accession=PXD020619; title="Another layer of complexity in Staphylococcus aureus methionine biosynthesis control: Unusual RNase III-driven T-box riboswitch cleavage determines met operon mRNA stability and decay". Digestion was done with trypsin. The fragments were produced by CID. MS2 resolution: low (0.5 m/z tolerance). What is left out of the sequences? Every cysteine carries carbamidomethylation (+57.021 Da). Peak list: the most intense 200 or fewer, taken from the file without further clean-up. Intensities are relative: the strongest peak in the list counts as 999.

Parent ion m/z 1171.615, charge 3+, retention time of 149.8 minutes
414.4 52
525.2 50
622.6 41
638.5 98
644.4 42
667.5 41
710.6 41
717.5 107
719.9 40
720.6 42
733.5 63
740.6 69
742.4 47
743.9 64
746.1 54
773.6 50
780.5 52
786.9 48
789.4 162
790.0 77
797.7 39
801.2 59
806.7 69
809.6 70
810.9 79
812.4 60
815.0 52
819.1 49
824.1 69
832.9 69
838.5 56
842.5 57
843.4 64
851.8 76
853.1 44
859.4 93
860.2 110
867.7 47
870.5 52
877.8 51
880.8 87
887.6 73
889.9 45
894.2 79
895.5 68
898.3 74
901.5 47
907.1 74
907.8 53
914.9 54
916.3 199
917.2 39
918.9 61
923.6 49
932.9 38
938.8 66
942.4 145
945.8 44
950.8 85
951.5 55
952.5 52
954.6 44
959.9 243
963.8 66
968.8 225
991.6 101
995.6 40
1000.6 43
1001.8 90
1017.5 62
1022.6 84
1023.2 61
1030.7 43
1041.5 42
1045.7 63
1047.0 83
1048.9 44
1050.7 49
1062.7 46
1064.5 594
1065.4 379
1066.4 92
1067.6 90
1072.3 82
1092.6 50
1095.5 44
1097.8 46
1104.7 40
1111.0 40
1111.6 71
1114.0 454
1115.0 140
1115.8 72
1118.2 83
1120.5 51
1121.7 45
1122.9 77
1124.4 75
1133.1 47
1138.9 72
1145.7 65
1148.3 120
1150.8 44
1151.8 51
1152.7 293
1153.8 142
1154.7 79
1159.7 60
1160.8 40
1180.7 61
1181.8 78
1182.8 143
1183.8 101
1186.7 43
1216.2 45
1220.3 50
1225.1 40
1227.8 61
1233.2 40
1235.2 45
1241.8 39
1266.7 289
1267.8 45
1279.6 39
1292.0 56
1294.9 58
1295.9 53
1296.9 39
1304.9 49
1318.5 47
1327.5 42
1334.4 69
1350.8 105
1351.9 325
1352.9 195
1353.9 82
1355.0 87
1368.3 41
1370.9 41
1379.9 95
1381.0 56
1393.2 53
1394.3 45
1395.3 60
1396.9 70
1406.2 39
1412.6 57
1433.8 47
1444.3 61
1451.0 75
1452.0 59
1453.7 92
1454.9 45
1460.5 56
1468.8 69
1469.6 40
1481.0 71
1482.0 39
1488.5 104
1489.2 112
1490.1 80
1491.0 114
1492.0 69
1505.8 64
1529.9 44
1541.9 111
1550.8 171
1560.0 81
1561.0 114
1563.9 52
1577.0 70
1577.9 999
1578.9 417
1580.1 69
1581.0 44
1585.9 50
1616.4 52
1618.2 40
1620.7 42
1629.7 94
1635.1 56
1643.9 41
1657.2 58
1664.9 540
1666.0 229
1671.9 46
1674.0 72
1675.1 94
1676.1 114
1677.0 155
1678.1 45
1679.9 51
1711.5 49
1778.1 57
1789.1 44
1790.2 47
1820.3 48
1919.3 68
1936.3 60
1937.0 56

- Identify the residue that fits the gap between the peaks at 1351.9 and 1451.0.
  The separation is 99.1, consistent with valine (V) at residue mass 99.1.

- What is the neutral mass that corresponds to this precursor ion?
  Mass (neutral) 3511.823 Da, computed as (m/z − 1.00728) × 3.

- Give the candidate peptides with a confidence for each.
    QK[Label:13C(6)15N(2)]PFQLSASVEQVLATLSPTLNSPYDLYGTTK[Label:13C(6)15N(2)] [0.90]

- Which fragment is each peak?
  y4 at 414.4; y14^2+ at 789.4; b17-18^2+ at 916.3; b18-18^2+ at 959.9; b18^2+ at 968.8; b9 at 995.6; y10 at 1152.7; y10 M+1 at 1153.8; y11 at 1266.7; y11 M+1 at 1267.8; b12 at 1351.9; b12 M+1 at 1352.9; b25^2+ at 1355.0; y12 at 1379.9; y12 M+1 at 1381.0; b13 at 1451.0; b13 M+1 at 1452.0; b28^2+ at 1550.8; y14-17 at 1561.0; b14 at 1563.9; y14 at 1577.9; b30^2+ at 1629.7; y15 at 1664.9; y15 M+1 at 1666.0

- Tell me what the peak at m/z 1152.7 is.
  The peak at m/z 1152.7 belongs to y10, i.e. the last 10 residues (SPYDLYGTTK), charge 1+.

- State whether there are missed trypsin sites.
  There are none.

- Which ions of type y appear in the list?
  y4, y10, y11, y12, y14 and y15.

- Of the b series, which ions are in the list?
  b9, b12, b13, b14, b18, b25, b28 and b30.